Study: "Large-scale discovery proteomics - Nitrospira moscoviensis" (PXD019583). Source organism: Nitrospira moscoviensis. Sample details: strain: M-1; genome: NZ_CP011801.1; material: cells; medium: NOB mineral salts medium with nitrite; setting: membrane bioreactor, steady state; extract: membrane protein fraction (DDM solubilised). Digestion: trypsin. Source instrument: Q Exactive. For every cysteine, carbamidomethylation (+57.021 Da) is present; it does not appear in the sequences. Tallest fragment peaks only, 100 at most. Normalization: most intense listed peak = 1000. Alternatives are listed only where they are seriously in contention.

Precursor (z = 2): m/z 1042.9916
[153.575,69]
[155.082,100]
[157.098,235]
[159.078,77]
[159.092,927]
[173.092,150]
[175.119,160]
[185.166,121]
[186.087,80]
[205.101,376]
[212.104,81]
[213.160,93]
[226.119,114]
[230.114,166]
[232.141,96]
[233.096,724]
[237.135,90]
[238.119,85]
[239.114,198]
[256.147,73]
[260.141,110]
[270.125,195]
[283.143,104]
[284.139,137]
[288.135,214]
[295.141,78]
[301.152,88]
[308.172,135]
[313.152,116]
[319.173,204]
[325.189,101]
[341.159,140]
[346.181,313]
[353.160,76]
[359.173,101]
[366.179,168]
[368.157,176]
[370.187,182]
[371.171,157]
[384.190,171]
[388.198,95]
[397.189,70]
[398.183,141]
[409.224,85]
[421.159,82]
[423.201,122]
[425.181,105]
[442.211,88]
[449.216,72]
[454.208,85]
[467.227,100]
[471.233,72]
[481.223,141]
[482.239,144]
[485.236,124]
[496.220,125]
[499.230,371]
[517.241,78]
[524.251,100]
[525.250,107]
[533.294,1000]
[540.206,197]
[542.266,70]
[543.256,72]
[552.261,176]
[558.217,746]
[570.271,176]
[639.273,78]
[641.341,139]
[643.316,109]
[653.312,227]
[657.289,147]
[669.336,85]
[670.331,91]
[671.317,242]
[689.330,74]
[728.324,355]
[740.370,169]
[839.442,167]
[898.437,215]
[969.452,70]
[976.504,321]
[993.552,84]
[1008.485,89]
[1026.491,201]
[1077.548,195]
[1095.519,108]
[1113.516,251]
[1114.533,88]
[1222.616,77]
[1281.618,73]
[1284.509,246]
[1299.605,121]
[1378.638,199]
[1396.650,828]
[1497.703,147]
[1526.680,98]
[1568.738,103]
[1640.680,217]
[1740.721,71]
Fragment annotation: 159.09 immonium W; 1396.65 y14; 558.22 y5; 499.23 b5-H2O; 728.32 y7; 1113.52 y12; 671.32 b7-H2O; 898.44 y9; 1026.49 y11; 1378.64 y14-H2O; 540.21 y5-H2O; 570.27 b6-H2O; 230.11 b3; 371.17 int(PWS); 1497.70 y15; 657.29 y6; 398.18 b4-H2O; 308.17 int(AVH); 485.24 y10++; 1299.61 y13; 1095.52 y12-H2O; 425.18 int(HTGE); 1568.74 y16; 359.17 int(WTA); 1008.49 y11-H2O; 421.16 y4; 212.10 b3-H2O; 186.09 int(GAG); 639.27 y6-H2O; 517.24 b5; 353.16 int(PWS-H2O); 689.33 b7; 969.45 y10
Putative peptide: AGTWTATPWSGAGLAVHTGED
Probability: 0.50
Also possible: AGTWTATPWSGAGIAVHTGED 0.50
Leucine and isoleucine cannot be told apart here.